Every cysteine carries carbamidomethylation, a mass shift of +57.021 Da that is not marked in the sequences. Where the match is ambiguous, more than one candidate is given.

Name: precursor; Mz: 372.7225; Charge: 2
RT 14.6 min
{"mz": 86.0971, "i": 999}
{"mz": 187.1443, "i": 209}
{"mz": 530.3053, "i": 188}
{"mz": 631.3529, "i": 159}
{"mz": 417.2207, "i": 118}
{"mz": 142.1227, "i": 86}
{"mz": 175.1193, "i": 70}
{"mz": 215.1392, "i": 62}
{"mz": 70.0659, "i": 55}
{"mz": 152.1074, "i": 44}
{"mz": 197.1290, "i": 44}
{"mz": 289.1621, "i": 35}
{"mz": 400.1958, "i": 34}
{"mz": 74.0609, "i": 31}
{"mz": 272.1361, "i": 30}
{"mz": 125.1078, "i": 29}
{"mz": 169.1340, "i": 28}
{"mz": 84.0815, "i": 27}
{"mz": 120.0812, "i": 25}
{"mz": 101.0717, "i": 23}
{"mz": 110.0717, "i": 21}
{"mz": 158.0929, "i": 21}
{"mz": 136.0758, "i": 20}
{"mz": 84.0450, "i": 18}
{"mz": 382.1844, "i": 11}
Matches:
#1 LTQGIGR (fairly high)
Mods: none | Elemental formula: C31H57N11O10 | Calculated monoisotopic mass: 743.4290 Da | Error: +2.0 ppm | Share of listed intensity explained: 76% | Cleavages seen: 3 of 6 | Taxon: Homo sapiens | Precursor neutral mass: 743.430 Da
Ion assignments:
* 175.1193 = y1
* 530.3053 = y5
* 631.3529 = y6
* 215.1392 = b2
* 158.0929 = y1-NH3
* 197.1290 = b2-H2O
* 187.1443 = a2
* 74.0609 = imm T
* 84.0450 = imm Q-NH3
* 86.0971 = imm L/I
* 101.0717 = imm Q

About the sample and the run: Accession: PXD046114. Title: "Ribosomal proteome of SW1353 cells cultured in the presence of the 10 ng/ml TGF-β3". The sample was sourced from Homo sapiens. The study asks whether prolonged TGF-beta stimulation changes ribosome composition in a chondrocytic cell line. SW1353 cells were cultured for 3 days with or without 10 ng/ml TGF-beta, ribosomes were isolated from cytoplasmic fractions over a sucrose cushion, and their proteome was compared by label-free LC-MS/MS (3 control and 3 treated samples). The sample: strain: SW1353; material: isolated ribosomes (cytoplasmic fraction); treatment: control (medium refresh); time: 3 days; medium: DMEM high glucose with 10% fetal calf serum; extract: sucrose cushion ribosome pellet. The peptides result from digestion with trypsin. Instrument for these spectra: Q Exactive HF.